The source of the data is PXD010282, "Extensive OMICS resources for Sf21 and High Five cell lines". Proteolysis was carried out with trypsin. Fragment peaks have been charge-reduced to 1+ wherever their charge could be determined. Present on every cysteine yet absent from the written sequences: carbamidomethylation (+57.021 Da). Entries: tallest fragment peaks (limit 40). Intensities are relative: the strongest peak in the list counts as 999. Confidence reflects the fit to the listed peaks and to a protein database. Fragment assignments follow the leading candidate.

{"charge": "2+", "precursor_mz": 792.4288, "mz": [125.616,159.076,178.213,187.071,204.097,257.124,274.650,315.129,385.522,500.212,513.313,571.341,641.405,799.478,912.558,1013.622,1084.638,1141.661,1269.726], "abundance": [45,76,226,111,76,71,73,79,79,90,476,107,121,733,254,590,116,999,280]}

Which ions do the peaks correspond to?
y4: 513.313
y5 +K: 641.405
y7 +SA: 799.478
y8 +I: 912.558
y9 +T: 1013.622
y10 +A: 1084.638
y11 +G: 1141.661
y11 2+: 571.341
y12 +Q: 1269.726
b2 +DA: 187.071
b3 +Q: 315.129
b5 +QG: 500.212
a2: 159.076
internal QQ: 257.124

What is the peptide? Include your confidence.
DAQQGATISAKPQIR, 99%

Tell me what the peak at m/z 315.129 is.
The signal at m/z 315.129 is annotated b3: the first 3 residues (DAQ), charge 1+.

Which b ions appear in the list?
b2, b3 and b5.

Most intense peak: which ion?
You are looking at y11 at m/z 1141.661, which corresponds to the last 11 residues (GATISAKPQIR), charge 1+.

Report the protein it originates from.
WW domain-binding protein 11 (LOC118272806, A0A9R0EE27, Spodoptera frugiperda), residues 466 to 480 (other genes whose proteins hold it: 2).